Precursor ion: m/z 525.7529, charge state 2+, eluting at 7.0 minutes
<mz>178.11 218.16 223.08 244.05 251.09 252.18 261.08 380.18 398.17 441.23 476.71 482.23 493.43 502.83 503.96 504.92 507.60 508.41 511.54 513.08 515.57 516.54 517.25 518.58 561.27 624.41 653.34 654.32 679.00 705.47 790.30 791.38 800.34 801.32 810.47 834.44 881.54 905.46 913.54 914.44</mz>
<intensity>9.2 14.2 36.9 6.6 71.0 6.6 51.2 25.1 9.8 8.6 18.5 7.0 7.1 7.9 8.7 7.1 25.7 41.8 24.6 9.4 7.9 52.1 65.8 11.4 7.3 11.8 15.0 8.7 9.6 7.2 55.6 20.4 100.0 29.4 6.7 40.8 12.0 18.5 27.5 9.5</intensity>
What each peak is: 223.08 = a_2; 244.05 = y_2-NH3; 251.09 = b_2; 261.08 = y_2; 380.18 = b_3-H2O; 398.17 = b_3; 516.54 = precursor-H2O 2+; 561.27 = b_4; 653.34 = y_5; 790.30 = b_6; 791.38 = b_6 iso1; 800.34 = y_6; 801.32 = y_6 iso1; 913.54 = y_7; 914.44 = y_7 iso1
Rank 1: HLFYNDNK
Confidence: 99%
Chemical formula: C48H67N13O14
Calculated monoisotopic mass: 1049.4930 Da
Precursor error: -1.7 ppm
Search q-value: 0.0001
Protein's organism: Trypanosoma brucei
Precursor neutral mass: 1049.491 Da

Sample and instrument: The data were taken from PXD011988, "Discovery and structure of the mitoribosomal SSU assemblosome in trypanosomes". Organism(s): Trypanosoma brucei brucei TREU927. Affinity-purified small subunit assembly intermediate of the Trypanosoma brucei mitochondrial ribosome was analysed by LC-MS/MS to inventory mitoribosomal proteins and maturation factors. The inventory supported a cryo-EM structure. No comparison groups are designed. Experimental condition: strain: TREU927; material: affinity-purified mitoribosomal small subunit assembly intermediate. Digested with trypsin. Spectrometer: LTQ Orbitrap Elite. MS2 resolution: low (0.5 m/z tolerance).